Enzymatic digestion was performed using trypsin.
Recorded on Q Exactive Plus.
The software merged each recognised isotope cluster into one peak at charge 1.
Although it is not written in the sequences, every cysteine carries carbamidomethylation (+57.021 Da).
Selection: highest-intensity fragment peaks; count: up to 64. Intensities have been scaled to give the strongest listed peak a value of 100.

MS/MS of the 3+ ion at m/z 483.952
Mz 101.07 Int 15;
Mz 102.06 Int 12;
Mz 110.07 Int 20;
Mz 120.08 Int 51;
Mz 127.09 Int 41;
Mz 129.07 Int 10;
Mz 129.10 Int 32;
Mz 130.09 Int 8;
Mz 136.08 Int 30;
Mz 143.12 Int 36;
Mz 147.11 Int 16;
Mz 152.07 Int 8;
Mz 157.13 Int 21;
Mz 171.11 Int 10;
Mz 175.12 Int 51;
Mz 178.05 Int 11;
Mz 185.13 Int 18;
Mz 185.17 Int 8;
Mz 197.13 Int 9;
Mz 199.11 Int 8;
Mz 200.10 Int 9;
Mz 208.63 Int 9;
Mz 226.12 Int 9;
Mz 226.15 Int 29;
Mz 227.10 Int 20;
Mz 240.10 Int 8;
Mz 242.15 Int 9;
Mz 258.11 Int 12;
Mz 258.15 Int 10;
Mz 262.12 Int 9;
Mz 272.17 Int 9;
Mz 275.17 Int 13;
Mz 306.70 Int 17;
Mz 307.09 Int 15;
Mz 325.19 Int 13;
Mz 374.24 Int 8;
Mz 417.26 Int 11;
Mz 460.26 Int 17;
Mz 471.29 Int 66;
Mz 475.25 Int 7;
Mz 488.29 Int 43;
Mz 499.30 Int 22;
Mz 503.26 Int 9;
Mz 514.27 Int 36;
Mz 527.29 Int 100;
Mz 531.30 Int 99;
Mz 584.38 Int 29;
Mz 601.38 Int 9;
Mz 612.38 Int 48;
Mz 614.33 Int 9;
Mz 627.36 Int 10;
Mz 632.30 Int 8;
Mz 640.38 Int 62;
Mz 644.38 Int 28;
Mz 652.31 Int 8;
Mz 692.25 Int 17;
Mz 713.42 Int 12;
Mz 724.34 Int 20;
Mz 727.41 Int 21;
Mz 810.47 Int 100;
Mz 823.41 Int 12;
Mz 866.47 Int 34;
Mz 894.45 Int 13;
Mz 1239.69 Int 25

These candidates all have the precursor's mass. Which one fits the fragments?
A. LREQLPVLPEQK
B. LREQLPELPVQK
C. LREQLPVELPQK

Candidate B. How many b and y ions does each candidate match? 6 for A, 10 for B and 6 for C.

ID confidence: 0.99
Matched peaks:
ion	m/z
y7	810.47
b4	527.29
y4	471.29
b5	640.38
a5	612.38
b2-NH3++	127.09
b7	866.47
y1-H2O	129.10
y5	584.38
a4	499.30
y1	147.11
imm(Q)	101.07
y2	275.17
int PVQ	325.19
y6	713.42
imm(E)	102.06
y2-NH3	258.15
y3	374.24
y1-NH3	130.09